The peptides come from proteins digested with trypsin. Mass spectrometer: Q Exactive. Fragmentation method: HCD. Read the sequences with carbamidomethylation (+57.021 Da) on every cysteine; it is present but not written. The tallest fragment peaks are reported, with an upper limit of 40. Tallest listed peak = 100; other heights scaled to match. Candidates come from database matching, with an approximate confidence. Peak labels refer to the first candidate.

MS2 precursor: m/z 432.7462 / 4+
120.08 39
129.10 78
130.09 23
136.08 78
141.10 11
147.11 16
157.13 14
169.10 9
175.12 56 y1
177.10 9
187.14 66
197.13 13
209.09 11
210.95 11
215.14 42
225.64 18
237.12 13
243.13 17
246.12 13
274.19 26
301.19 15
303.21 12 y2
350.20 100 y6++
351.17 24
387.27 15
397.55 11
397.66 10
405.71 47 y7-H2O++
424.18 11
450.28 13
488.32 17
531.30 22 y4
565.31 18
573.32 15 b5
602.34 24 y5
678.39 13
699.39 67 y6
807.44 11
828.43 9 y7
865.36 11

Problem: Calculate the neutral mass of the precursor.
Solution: It comes to 1726.956 Da, via (m/z − 1.00728) × 4.

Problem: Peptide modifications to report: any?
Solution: No, none.

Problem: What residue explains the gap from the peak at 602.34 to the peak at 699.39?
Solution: The difference is 97.05, which corresponds to proline (P), residue mass 97.05.

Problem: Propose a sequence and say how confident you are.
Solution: TTKLELTLEPANNKR (confidence 0.99)
Probable second peptide in the scan: KVTYEIDFKR (3+), giving y3 450.28, y4 565.31, y5 678.39, y6 807.44